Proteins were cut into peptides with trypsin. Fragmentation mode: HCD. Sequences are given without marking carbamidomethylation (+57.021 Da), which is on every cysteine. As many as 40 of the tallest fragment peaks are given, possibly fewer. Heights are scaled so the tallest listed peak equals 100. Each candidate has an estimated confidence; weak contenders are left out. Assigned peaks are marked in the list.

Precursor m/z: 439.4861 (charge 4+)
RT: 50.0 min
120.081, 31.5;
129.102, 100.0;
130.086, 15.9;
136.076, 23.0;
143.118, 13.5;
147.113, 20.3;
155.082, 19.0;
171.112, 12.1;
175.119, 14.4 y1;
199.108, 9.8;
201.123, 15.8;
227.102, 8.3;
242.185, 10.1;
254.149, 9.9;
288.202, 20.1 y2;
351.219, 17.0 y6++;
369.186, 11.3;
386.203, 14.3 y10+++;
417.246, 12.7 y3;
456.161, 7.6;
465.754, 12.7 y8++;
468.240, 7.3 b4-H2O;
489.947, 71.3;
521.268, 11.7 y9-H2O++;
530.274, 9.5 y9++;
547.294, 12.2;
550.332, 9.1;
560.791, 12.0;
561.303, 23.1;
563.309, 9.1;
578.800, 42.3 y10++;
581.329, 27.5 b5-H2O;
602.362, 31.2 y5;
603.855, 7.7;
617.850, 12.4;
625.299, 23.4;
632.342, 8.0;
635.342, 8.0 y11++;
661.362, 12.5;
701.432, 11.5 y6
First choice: EDLKLPENDVGKEIR
Probability correct: 0.99
Molecular formula: C75H127N21O27
Intensity explained: 32%
Bond coverage: 9 of 14
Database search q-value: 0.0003